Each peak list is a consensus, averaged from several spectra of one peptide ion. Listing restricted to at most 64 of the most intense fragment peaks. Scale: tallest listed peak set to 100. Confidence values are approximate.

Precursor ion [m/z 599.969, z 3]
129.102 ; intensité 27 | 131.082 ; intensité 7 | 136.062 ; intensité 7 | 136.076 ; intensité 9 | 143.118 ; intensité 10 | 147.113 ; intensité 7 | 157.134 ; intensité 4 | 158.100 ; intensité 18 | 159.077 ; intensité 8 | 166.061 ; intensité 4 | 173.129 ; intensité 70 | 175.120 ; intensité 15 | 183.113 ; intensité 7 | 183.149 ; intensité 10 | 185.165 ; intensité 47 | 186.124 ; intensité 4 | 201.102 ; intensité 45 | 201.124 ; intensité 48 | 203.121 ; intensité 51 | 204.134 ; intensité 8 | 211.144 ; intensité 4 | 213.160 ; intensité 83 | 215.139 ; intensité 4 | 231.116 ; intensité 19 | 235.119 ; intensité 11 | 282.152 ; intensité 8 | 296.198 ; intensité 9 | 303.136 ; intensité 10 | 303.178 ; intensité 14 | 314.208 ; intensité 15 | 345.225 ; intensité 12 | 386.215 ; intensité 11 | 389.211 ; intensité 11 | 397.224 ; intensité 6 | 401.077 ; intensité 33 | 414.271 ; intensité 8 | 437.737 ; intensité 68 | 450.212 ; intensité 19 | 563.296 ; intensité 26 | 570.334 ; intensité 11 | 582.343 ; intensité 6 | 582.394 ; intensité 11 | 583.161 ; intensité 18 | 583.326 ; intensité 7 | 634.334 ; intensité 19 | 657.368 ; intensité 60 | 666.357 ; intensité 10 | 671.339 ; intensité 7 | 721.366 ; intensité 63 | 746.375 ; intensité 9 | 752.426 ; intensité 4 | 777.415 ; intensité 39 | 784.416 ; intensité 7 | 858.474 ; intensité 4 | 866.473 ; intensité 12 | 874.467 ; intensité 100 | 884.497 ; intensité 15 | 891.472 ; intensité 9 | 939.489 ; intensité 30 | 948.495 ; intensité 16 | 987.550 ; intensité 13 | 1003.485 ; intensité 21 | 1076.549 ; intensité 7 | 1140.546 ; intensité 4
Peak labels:
175.120	y(1)
303.178	y(3)
450.212	y(4)
563.296	y(5)
282.152	y(5)²⁺
634.334	y(6)
721.366	y(7)
891.472	y(9)
948.495	y(10)
201.124	b(2)
314.208	b(3)
386.215	y(4)-CH4SO
570.334	y(6)-CH4SO
657.368	y(7)-CH4SO
884.497	y(10)-CH4SO
183.113	b(2)-H2O
296.198	b(3)-H2O
752.426	b(8)-H3PO4
866.473	b(10)-H3PO4
173.129	a(2)
131.082	int. SA-CO
159.077	int. SA
185.165	int. VL-CO
213.160	int. VL
Peptide: TVLAGQS[Phospho]LGGISALM[Oxidation]GAR [99%]
Modifications: phosphorylation on S7 and oxidation on M15; Calculated mass: 1796.8856 Da; Matched intensity: 46%; Backbone bonds with an ion: 10 of 17; Residues the ladder does not order: T1-V2, A4-L8, G10-I11, G16-A17

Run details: Sample origin: Escherichia coli. Fragmentation was carried out by HCD.